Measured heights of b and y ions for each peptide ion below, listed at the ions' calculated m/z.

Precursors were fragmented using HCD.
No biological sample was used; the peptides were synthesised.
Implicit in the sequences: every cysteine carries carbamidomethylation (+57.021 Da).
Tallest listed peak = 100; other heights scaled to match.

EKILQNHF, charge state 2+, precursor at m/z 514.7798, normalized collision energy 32
(166.086,38) <y1>
(258.145,15) <b2>
(303.145,40) <y2>
(371.229,36) <b3>
(417.188,37) <y3>
(432.240,11) <b7++>
(450.259,16) <y7++>
(484.313,4) <b4>
(545.247,31) <y4>
(658.331,100) <y5>
(726.414,2) <b6>
(771.415,90) <y6>
(863.473,4) <b7>

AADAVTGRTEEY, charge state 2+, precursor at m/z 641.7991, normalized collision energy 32
(143.081,18) <b2>
(182.081,12) <y1>
(258.108,54) <b3>
(329.146,26) <b4>
(428.214,5) <b5>
(529.262,4) <b6>
(742.384,3) <b8>
(754.337,32) <y6>
(855.384,100) <y7>
(954.453,43) <y8>
(972.474,8) <b10>
(1025.490,19) <y9>
(1101.517,9) <b11>
(1140.517,20) <y10>

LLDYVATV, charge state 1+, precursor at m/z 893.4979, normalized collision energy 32
(219.134,7) <y2>
(227.175,22) <b2>
(290.171,2) <y3>
(342.202,100) <b3>
(505.266,19) <b4>
(604.334,7) <b5>
(675.371,3) <b6>
(776.419,1) <b7>

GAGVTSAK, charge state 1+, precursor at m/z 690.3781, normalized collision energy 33
(147.113,19) <y1>
(186.087,20) <b3>
(218.150,24) <y2>
(285.156,18) <b4>
(305.182,74) <y3>
(386.203,16) <b5>
(406.230,100) <y4>
(473.235,14) <b6>
(505.298,9) <y5>
(544.273,14) <b7>
(562.320,20) <y6>
(633.357,3) <y7>

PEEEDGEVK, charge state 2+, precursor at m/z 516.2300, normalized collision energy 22
(147.113,31) <y1>
(227.103,70) <b2>
(246.181,48) <y2>
(356.145,17) <b3>
(432.245,16) <y4>
(485.188,6) <b4>
(547.272,6) <y5>
(600.215,25) <b5>
(676.315,21) <y6>
(786.279,33) <b7>
(805.357,100) <y7>
(885.347,16) <b8>
(934.400,47) <y8>

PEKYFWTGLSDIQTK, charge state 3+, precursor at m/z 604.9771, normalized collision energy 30
(147.113,3) <y1>
(227.103,12) <b2>
(248.160,16) <y2>
(346.185,2) <y6++>
(355.198,10) <b3>
(376.219,13) <y3>
(426.208,13) <b6++>
(476.732,16) <b7++>
(481.761,2) <y9++>
(489.303,27) <y4>
(505.243,11) <b8++>
(518.261,9) <b4>
(561.785,3) <b9++>
(574.801,1) <y10++>
(604.330,32) <y5>
(662.814,7) <b11++>
(665.329,12) <b5>
(691.362,100) <y6>
(793.914,2) <y13++>
(804.446,27) <y7>
(851.409,9) <b6>
(858.436,3) <y14++>
(861.468,89) <y8>
(952.456,4) <b7>
(962.515,41) <y9>
(1009.478,13) <b8>
(1148.595,6) <y10>

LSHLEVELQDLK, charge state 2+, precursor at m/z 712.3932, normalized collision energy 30
(147.113,67) <y1>
(201.123,14) <b2>
(260.197,46) <y2>
(338.182,68) <b3>
(375.224,19) <y3>
(451.266,21) <b4>
(580.309,20) <b5>
(612.335,100) <y10++>
(616.366,18) <y5>
(655.851,44) <y11++>
(679.377,20) <b6>
(844.477,27) <y7>
(973.520,68) <y8>
(1049.563,12) <b9>
(1086.604,47) <y9>
(1164.589,16) <b10>
(1277.674,16) <b11>